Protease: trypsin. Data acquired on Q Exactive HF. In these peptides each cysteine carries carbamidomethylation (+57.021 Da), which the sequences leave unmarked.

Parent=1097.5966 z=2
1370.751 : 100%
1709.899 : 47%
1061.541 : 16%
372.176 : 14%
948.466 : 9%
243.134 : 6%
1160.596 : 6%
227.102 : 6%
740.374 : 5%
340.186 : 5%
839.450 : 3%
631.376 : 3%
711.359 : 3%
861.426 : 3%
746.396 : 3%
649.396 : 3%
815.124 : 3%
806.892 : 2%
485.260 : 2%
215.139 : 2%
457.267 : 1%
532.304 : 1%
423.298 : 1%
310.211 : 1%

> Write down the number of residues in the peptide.
A total of 20 residues.

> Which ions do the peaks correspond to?
532.304 -> y5; 631.376 -> y6 +V; 746.396 -> y7 +D; 861.426 -> y8 +D; 948.466 -> y9 +S; 1061.541 -> y10 +L; 1160.596 -> y11 +V; 1370.751 -> y13 +PL; 1709.899 -> y16 +PEI; 243.134 -> b2 +IE; 372.176 -> b3 +E; 485.260 -> b4 +I; 711.359 -> b6 +PE; 215.139 -> a2; 457.267 -> a4; 227.102 -> internal PE; 310.211 -> internal PLV; 340.186 -> internal EIP; 423.298 -> internal IPLV

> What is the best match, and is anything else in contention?
IEEIPEIPLVLSDDVQSVAK
Match confidence: near certain
Other contenders: none found

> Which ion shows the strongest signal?
Ion y13 is the peak at m/z 1370.751: the last 13 residues (PLVLSDDVQSVAK), charge 1+.

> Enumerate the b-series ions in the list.
b2, b3, b4 and b6.

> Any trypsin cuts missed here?
No.

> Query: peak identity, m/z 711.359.
The signal at m/z 711.359 is annotated b6: the first 6 residues (IEEIPE), charge 1+.